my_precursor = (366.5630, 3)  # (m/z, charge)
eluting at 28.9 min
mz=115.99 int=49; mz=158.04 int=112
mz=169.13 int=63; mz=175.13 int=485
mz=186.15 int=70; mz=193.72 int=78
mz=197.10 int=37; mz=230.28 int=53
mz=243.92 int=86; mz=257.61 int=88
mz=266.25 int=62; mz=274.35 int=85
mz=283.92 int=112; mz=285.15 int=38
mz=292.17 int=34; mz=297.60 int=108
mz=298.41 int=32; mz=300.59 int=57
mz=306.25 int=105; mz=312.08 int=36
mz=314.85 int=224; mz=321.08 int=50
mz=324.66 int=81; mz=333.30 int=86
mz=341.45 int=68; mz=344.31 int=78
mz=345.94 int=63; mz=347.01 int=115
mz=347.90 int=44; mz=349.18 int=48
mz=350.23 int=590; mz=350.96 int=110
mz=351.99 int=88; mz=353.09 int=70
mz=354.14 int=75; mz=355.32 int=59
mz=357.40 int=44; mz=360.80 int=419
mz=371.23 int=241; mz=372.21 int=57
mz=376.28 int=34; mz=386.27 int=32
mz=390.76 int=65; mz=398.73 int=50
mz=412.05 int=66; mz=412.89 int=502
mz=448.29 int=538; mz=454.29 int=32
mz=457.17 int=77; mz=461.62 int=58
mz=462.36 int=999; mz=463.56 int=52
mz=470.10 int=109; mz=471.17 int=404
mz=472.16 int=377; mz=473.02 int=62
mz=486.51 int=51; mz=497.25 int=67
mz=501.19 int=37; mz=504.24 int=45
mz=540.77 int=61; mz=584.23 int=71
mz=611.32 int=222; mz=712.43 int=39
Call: [+229.1629]-RQNVPVR, probability 99%
PTMs: a TMT 6/10/11-plex tag on the N-terminus
Chemical formula: C44[13C]4H85N16[15N]O12
Monoisotopic mass: 1096.6668 Da
Share of listed intensity explained: 44%
Protein's organism: Paratrimastix pyriformis
Observed mass: 1096.667 Da
Residues whose order the peaks leave open: none
Assigned peaks:
mz=115.99 int=49 <?>; mz=158.04 int=112 <y1-NH3>
mz=169.13 int=63 <?>; mz=175.13 int=485 <y1>
mz=186.15 int=70 <?>; mz=193.72 int=78 <?>
mz=197.10 int=37 <?>; mz=230.28 int=53 <?>
mz=243.92 int=86 <?>; mz=257.61 int=88 <b2^2+>
mz=266.25 int=62 <?>; mz=274.35 int=85 <y2>
mz=283.92 int=112 <?>; mz=285.15 int=38 <?>
mz=292.17 int=34 <?>; mz=297.60 int=108 <?>
mz=298.41 int=32 <?>; mz=300.59 int=57 <?>
mz=306.25 int=105 <?>; mz=312.08 int=36 <?>
mz=314.85 int=224 <b3^2+>; mz=321.08 int=50 <?>
mz=324.66 int=81 <?>; mz=333.30 int=86 <?>
mz=341.45 int=68 <?>; mz=344.31 int=78 <?>
mz=345.94 int=63 <?>; mz=347.01 int=115 <?>
mz=347.90 int=44 <?>; mz=349.18 int=48 <?>
mz=350.23 int=590 <?>; mz=350.96 int=110 <?>
mz=351.99 int=88 <?>; mz=353.09 int=70 <?>
mz=354.14 int=75 <?>; mz=355.32 int=59 <?>
mz=357.40 int=44 <?>; mz=360.80 int=419 <prec-H2O^3+>
mz=371.23 int=241 <y3>; mz=372.21 int=57 <y3 M+1>
mz=376.28 int=34 <?>; mz=386.27 int=32 <b1>
mz=390.76 int=65 <?>; mz=398.73 int=50 <?>
mz=412.05 int=66 <?>; mz=412.89 int=502 <b5^2+>
mz=448.29 int=538 <?>; mz=454.29 int=32 <?>
mz=457.17 int=77 <?>; mz=461.62 int=58 <?>
mz=462.36 int=999 <b6^2+>; mz=463.56 int=52 <?>
mz=470.10 int=109 <y4>; mz=471.17 int=404 <?>
mz=472.16 int=377 <?>; mz=473.02 int=62 <?>
mz=486.51 int=51 <?>; mz=497.25 int=67 <?>
mz=501.19 int=37 <?>; mz=504.24 int=45 <?>
mz=540.77 int=61 <?>; mz=584.23 int=71 <y5>
mz=611.32 int=222 <b3-NH3>; mz=712.43 int=39 <y6>

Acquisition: In terms of species, the sample is from Paratrimastix pyriformis. Proteins were digested with trypsin. For these measurements the instrument was Orbitrap Fusion and fragmentation was done by CID. Fragment masses are of low resolution, good to about 0.5 m/z.